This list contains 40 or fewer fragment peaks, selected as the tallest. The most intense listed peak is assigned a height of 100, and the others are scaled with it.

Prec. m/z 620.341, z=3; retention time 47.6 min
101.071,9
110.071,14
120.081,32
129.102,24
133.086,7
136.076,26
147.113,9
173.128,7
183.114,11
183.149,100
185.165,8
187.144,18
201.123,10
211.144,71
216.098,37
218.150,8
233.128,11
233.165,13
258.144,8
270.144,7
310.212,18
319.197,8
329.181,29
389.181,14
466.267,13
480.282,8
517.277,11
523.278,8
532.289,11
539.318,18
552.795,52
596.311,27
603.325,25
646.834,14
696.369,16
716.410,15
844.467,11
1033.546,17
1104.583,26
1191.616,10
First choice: [+57.0215]-TGIPIVTSPYQIHFTK
Certainty: low, 40%
Precursor neutral mass: 1858.001 Da
Fragment ions:
| m/z | ion |
|---|---|
| 216.098 | b2 |
| 120.081 | imm(F) |
| 329.181 | b3 |
| 136.076 | imm(Y) |
| 129.102 | y1-H2O |
| 539.318 | b5 |
| 310.212 | internal PIV |
| 1033.546 | y8 |
| 110.071 | imm(H) |
| 389.181 | internal PYQ |
| 532.289 | y4 |
| 517.277 | y8^2 |
| 147.113 | y1 |
| 101.071 | imm(Q) |

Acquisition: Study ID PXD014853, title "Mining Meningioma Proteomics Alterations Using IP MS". Sample: Homo sapiens. Sample details: material: brain tumor tissue lysate; treatment: immunoprecipitation with anti-ANXA2 antibody; extract: ANXA2 immunoprecipitate, SDS-PAGE separated. Proteins were cut into peptides with trypsin. Instrument: Q Exactive, HCD.